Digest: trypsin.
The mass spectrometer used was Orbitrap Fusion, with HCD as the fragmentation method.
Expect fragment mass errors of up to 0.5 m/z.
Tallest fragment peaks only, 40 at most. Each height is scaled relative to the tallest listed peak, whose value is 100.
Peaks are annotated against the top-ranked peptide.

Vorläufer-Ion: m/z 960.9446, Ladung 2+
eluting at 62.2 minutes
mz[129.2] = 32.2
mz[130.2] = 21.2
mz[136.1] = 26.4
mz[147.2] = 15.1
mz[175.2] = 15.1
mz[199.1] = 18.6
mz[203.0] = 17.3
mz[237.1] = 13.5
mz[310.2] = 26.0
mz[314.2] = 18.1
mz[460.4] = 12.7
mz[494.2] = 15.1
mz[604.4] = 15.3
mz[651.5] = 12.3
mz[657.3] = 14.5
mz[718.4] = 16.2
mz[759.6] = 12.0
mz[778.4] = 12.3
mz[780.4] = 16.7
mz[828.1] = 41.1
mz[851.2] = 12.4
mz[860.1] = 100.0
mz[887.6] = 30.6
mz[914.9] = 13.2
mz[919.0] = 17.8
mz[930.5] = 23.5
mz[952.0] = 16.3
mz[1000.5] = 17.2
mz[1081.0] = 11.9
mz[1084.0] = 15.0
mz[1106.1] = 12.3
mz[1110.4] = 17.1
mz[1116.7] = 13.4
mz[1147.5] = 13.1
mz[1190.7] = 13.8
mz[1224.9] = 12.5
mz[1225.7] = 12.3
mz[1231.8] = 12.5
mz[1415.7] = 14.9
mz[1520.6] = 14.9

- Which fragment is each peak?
  147.2 y1 +K, 310.2 y2 +Y, 494.2 y4 +AL, 657.3 y5 +Y, 887.6 y7 +ET, 1000.5 y8 +L, 1147.5 y9 +M[Oxidation], 1520.6 y12 +DEE, 860.1 y14++ +PT, 203.0 b2 +TT, 129.2 y1-H2O, 175.2 a2, 952.0 prec-H2O++, 136.1 immonium Y

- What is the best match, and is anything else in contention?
  TTPTDEEM[Oxidation]LETYALYK
Confidence: 0.99

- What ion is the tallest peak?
  Assignment for m/z 860.1: y14++, i.e. the last 14 residues (PTDEEMLETYALYK), charge 2+.

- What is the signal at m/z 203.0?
  The m/z 203.0 peak is b2, meaning the first 2 residues (TT), charge 1+.

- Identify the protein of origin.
  Acyl-CoA-binding domain-containing protein 5 (dbi.S, Q6GND4), residues 18 to 33.